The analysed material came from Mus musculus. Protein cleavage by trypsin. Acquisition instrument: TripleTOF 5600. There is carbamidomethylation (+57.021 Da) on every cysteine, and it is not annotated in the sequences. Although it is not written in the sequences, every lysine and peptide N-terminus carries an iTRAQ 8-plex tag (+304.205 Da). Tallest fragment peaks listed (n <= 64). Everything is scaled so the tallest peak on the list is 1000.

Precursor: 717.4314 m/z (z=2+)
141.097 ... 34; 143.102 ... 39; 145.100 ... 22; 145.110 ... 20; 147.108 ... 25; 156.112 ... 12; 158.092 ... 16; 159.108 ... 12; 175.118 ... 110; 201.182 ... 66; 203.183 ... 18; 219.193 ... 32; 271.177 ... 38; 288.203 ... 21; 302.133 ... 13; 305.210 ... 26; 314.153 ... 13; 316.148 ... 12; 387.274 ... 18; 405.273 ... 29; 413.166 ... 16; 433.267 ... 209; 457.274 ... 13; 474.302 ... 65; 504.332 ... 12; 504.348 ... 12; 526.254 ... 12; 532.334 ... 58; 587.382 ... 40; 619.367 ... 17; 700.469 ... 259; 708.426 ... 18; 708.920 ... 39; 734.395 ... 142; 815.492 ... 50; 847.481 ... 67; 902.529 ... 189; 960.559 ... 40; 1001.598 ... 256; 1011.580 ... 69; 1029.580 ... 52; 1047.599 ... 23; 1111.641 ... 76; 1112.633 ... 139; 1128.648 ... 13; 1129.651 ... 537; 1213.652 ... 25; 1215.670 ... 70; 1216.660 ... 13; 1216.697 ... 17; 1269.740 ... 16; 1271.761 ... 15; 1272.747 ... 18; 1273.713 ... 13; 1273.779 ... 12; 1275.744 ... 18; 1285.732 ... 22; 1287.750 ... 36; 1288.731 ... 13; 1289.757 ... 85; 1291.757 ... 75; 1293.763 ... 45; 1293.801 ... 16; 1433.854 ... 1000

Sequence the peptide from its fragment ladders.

Precursor m/z 717.4314 at 2+ works out to 1432.848 Da neutral mass.

Here is the y series, read from the C-terminus and starting from water plus a proton (19.018):
y1 175.118: +156.100 = R
y2 288.203: +113.085 = L/I
y3 387.274: +99.071 = V
y4 474.302: +87.028 = S
y5 587.382: +113.080 = L/I
y6 700.469: +113.087 = L/I
y7 815.492: +115.023 = D
y8 902.529: +87.037 = S
y9 1001.598: +99.069 = V
Final y -> MH+: 432.26 = Q with the terminal +304.21

Reading from the N-terminal end, the b series starts at a proton (1.007):
b1 433.267: +432.260 = Q with the terminal +304.21
b2 532.334: +99.067 = V
b3 619.367: +87.033 = S
b4 734.395: +115.028 = D
b5 847.481: +113.086 = L/I
b6 960.559: +113.078 = L/I
b7 1047.599: +87.040 = S
End of the b ladder to MH+ - H2O: 368.25 = unidentified residues

The peptide in the match is QVSDLISVLR, at 1432.856 Da by calculation. The masses do not tell L from I, so that choice is not read from the ladders.

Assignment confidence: confident
Assigned peaks: 175.118 [y1] | 288.203 [y2] | 387.274 [y3] | 474.302 [y4] | 587.382 [y5] | 700.469 [y6] | 815.492 [y7] | 902.529 [y8] | 1001.598 [y9] | 433.267 [b1] | 532.334 [b2] | 619.367 [b3] | 734.395 [b4] | 847.481 [b5] | 960.559 [b6] | 1047.599 [b7] | 158.092 [y1-NH3] | 271.177 [y2-NH3] | 457.274 [y4-NH3] | 1029.580 [b7-H2O] | 1128.648 [b8-H2O] | 1129.651 [b8-NH3] | 405.273 [a1] | 504.348 [a2] | 708.426 [precursor-H2O^2+] | 708.920 [precursor-NH3^2+] | 1433.854 [precursor] | 302.133 [int VSD] | 316.148 [int SDL] | 305.210 [tag ion]